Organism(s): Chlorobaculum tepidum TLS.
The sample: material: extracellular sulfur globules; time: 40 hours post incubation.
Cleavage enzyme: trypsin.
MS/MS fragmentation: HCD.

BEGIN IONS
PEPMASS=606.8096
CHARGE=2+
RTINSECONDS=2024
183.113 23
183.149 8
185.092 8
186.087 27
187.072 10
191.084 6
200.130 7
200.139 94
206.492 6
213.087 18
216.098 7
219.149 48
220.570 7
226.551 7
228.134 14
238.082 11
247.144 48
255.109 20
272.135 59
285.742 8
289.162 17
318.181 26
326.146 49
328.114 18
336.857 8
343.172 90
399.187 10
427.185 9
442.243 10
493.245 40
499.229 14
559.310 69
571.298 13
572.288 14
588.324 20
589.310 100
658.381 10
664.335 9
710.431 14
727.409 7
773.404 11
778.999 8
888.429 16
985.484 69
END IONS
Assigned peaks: {"y5": 559.31, "y6 +V": 658.38, "y7 +D": 773.40, "y8 +D": 888.43, "y9 +P": 985.48, "y9++": 493.25, "b2 +NL": 228.13, "a2": 200.14, "int. PDD": 328.11, "int. PDDV": 427.19}
Interpretation: NLPDDVPDTVK
ID confidence: secure, 99%
Mods: none
Chemical formula: C52H85N13O20
Mass error: +1.0 ppm
Protein: tRNA-2-methylthio-N(6)-dimethylallyladenosine synthase (miaB, Q8KB05)
Taxon: Chlorobaculum tepidum
Observed mass: 1211.605 Da
Residues the ladder does not order: N1-L2, P7-K11